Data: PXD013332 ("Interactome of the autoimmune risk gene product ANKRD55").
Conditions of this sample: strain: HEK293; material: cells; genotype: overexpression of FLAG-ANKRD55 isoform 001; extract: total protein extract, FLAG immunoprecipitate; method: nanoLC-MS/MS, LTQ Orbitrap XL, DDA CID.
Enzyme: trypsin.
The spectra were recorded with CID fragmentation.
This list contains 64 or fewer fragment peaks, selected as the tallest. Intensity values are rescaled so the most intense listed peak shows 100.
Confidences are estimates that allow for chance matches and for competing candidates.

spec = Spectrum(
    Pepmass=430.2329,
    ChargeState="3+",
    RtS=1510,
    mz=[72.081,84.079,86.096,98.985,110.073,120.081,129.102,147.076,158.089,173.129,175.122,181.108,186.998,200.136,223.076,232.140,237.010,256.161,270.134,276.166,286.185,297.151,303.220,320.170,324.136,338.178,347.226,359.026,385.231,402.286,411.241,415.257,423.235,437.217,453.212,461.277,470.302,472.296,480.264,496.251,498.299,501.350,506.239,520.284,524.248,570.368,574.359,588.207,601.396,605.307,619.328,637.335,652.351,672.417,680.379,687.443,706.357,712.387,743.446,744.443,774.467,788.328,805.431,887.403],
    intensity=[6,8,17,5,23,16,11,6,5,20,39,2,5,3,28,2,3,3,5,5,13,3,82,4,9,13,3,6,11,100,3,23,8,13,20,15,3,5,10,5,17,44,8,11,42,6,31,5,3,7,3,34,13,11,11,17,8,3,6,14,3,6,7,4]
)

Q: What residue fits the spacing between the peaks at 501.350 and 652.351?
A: It works out to 151.001, which fits cysteine (C) with trioxidation (residue mass 150.994).

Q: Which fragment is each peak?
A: 175.122 [y1] | 303.220 [y2] | 402.286 [y3] | 501.350 [y4] | 652.351 [y5] | 338.178 [b3] | 453.212 [b4] | 524.248 [b5] | 637.335 [b6] | 788.328 [b7] | 887.403 [b8] | 158.089 [y1-17] | 286.185 [y2-17] | 320.170 [b3-18] | 506.239 [b5-18] | 619.328 [b6-18] | 173.129 [a2] | 496.251 [a5] | 437.217 [internal LHDA] | 72.081 [V immonium] | 86.096 [L/I immonium] | 110.073 [H immonium]

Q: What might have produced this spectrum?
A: SLHDALC(triox)VVKR (90%)

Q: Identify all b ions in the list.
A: b3, b4, b5, b6, b7 and b8.

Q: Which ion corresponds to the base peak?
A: The peak at m/z 402.286 is y3: the last 3 residues (VKR), charge 1+.

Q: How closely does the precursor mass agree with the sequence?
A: The calculated m/z equals 430.2274; accordingly, the error equals +12.7 ppm.

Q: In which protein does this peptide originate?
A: T-complex protein 1 subunit alpha (TCP1, P17987), residues 391 to 401.